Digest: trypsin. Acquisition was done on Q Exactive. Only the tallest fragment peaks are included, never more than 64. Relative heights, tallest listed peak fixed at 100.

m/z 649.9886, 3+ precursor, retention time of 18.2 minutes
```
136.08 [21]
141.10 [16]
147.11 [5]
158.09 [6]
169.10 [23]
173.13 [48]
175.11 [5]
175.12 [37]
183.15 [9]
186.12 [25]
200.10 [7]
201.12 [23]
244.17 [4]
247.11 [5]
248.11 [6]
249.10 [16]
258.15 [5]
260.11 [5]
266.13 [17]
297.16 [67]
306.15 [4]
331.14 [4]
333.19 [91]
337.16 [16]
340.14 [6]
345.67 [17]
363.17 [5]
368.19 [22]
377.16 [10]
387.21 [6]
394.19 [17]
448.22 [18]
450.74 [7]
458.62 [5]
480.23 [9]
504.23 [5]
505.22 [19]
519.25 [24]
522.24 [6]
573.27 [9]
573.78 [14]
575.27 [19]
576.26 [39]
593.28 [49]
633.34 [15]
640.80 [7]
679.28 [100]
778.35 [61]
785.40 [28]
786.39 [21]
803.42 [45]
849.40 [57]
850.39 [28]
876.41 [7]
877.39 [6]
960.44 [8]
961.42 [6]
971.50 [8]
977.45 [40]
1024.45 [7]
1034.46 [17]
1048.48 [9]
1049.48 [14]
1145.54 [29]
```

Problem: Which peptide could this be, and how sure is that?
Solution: QHQQAPLPAQAVC[Carbamidomethyl]ADGTR
Est. probability: 0.99

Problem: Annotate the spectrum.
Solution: 175.12 is y1; 333.19 is y3; 448.22 is y4; 519.25 is y5; 679.28 is y6; 340.14 is y6++; 778.35 is y7; 849.40 is y8; 977.45 is y9; 1048.48 is y10; 1145.54 is y11; 573.27 is y11++; 266.13 is b2; 394.19 is b3; 522.24 is b4; 593.28 is b5; 345.67 is b6++; 803.42 is b7; 450.74 is b8++; 971.50 is b9; 158.09 is y1-NH3; 331.14 is y6-H2O++; 480.23 is y9-H2O++; 248.11 is b2-H2O; 249.10 is b2-NH3; 377.16 is b3-NH3; 504.23 is b4-H2O; 505.22 is b4-NH3; 575.27 is b5-H2O; 576.26 is b5-NH3; 337.16 is b6-NH3++; 785.40 is b7-H2O; 786.39 is b7-NH3; 141.10 is internal AP-CO; 169.10 is internal AP; 200.10 is internal QA; 260.11 is internal VC[Carbamidomethyl]; 297.16 is internal QAP; 368.19 is internal PAQA

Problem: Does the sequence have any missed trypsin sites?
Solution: Count: 0.

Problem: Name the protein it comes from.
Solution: Piezo-type mechanosensitive ion channel component 1 (Piezo1, E2JF22), residues 950 to 967.

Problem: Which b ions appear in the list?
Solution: b2, b3, b4, b5, b6, b7, b8 and b9.